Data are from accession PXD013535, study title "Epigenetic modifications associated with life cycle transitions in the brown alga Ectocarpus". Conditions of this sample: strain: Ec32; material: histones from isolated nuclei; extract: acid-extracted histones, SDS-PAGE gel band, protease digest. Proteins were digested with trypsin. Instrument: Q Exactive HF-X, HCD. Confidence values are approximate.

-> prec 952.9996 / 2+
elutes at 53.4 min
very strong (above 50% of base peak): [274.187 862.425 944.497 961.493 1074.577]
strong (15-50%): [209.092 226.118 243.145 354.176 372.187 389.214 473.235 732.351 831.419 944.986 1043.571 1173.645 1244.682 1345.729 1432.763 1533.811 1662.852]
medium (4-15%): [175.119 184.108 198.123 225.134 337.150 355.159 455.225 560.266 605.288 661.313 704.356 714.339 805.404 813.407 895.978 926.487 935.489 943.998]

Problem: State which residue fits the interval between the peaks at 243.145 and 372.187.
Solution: The distance between the peaks is 129.042, which fits the residue mass of glutamate (E), 129.043.

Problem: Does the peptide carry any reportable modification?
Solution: None to report.

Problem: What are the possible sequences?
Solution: NKETSTAVLVGTVTDDVR, confident, 99%

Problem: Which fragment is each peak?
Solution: 175.12 y1; 274.19 y2; 389.21 y3; 605.29 y5; 704.36 y6; 805.40 y7; 862.43 y8; 961.49 y9; 1074.58 y10; 1173.65 y11; 1244.68 y12; 1345.73 y13; 1432.76 y14; 1533.81 y15; 1662.85 y16; 895.98 y17++; 243.15 b2; 372.19 b3; 473.24 b4; 560.27 b5; 661.31 b6; 732.35 b7; 831.42 b8; 944.50 b9; 1043.57 b10; 225.13 b2-H2O; 226.12 b2-NH3; 354.18 b3-H2O; 355.16 b3-NH3; 455.23 b4-H2O; 714.34 b7-H2O; 813.41 b8-H2O; 926.49 b9-H2O; 944.00 p-H2O++

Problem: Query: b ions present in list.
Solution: b2, b3, b4, b5, b6, b7, b8, b9 and b10.

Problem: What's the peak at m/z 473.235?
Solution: m/z 473.235 is identified as b4, representing the first 4 residues (NKET), charge 1+.